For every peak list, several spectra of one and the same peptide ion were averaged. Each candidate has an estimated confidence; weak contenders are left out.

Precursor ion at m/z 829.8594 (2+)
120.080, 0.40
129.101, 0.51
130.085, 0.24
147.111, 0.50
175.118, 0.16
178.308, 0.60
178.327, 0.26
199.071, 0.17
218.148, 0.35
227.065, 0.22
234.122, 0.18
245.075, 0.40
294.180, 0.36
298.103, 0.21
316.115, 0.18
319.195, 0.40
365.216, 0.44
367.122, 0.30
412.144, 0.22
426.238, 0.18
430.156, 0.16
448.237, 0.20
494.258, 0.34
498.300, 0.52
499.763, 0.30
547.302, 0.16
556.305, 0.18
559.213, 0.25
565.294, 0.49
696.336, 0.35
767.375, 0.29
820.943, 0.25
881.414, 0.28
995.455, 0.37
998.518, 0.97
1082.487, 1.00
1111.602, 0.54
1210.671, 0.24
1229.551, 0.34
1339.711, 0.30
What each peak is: y1 at 147.11, y2 at 294.18, y3 at 365.22, y4 at 494.26, y5 at 565.29, y6 at 696.34, y7 at 767.38, y8 at 881.41, y9 at 995.46, y10 at 1082.49, y11 at 1229.55, b2 at 245.08, b3 at 316.12, b4 at 430.16, y1-H2O at 129.10, y1-NH3 at 130.09, b2-H2O at 227.07, b3-H2O at 298.10, b4-H2O at 412.14, b5-H2O at 559.21, imm(F) at 120.08
Best hit: EDANFSNNAMAEAFK
Confidence in the match: almost certain
Lower-ranked matches: none in contention
Modifications: none
Molecular formula: C70H103N19O26S
Calculated mass: 1657.7042 Da
Protein: Small ribosomal subunit protein bS1 (rpsA, P0AG67)
Residues: 538-552
Organism: Escherichia coli

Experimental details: The biological source of the sample is Escherichia coli. The experiment used HCD for fragmentation.